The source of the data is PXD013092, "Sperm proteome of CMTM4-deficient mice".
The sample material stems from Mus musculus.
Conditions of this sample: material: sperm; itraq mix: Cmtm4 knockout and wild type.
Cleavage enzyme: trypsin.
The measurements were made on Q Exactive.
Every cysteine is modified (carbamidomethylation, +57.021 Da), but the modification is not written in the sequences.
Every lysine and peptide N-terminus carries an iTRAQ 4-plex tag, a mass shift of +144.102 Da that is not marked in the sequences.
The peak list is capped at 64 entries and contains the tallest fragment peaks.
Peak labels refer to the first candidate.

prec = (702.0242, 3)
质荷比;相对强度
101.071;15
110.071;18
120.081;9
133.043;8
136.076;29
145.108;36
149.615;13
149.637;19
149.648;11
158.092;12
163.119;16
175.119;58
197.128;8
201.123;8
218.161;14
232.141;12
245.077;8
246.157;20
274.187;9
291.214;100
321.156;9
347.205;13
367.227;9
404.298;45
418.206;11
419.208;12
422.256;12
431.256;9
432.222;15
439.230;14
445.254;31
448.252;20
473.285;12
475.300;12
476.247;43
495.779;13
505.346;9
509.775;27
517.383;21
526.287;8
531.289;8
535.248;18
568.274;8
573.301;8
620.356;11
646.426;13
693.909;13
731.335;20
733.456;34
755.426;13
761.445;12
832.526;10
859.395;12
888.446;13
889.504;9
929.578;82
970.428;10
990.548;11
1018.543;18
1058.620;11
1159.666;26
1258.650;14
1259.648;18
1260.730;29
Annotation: 175.119 is y1, 439.230 is y3, 568.274 is y4, 731.335 is y5, 859.395 is y6, 232.141 is b1, 761.445 is b5, 889.504 is b6, 445.254 is b6 2+, 1018.543 is b7, 509.775 is b7 2+, 158.092 is y1-NH3, 321.156 is y2-NH3, 970.428 is y7-NH3, 535.248 is y8-NH3 2+, 990.548 is a7, 101.071 is imm(Q), 136.076 is imm(Y), 145.108 is intact tag
What it could be:
- SRPYLQEVQQYETYR	99%
Calculated monoisotopic mass: 2103.0507 Da; Matched intensity: 30%; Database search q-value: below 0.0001; From protein: Prominin-2 (Prom2, Q3UUY6); Position in protein: 412-426; Observed mass: 2103.051 Da